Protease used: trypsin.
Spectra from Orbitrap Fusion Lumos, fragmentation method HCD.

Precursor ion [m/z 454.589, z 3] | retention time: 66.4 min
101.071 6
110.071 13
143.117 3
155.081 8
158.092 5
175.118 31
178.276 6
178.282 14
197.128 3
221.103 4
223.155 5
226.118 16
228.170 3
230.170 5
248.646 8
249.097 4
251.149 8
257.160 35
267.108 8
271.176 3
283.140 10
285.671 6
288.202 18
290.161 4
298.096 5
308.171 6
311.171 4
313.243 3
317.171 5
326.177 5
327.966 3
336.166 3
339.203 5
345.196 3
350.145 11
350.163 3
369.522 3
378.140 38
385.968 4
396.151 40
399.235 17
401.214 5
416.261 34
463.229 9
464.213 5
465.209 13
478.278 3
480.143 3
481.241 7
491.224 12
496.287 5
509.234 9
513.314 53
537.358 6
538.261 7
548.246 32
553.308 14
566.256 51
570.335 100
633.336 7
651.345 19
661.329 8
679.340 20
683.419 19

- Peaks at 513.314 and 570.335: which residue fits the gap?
  The spacing comes out at 57.021. That corresponds to glycine (G), residue mass 57.021.

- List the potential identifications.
  EEHLGILGPQLR
Assignment confidence: almost certain, 98%

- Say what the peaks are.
  101.07 is imm(Q) | 110.07 is imm(H) | 155.08 is internal GP | 158.09 is y1-NH3 | 175.12 is y1 | 223.16 is internal HL-CO | 226.12 is internal PQ | 248.65 is y4-NH3^2 | 249.10 is internal EH-H2O | 251.15 is internal HL | 257.16 is y4^2 | 267.11 is internal EH | 271.18 is y2-NH3 | 283.14 is internal GPQ | 285.67 is y5^2 | 288.20 is y2 | 308.17 is internal HLG | 339.20 is internal PQL | 378.14 is b3-H2O | 396.15 is b3 | 399.24 is y3-NH3 | 416.26 is y3 | 481.24 is a4 | 491.22 is b4-H2O | 496.29 is y4-NH3 | 509.23 is b4 | 513.31 is y4 | 538.26 is a5 | 548.25 is b5-H2O | 553.31 is y5-NH3 | 566.26 is b5 | 570.34 is y5 | 651.35 is a6 | 661.33 is b6-H2O | 679.34 is b6 | 683.42 is y6

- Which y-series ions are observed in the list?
  y1, y2, y3, y4, y5 and y6.

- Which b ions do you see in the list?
  b3, b4, b5 and b6.

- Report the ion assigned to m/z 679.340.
  m/z 679.340 = b6; the first 6 residues (EEHLGI), charge 1+.

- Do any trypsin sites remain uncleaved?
  None.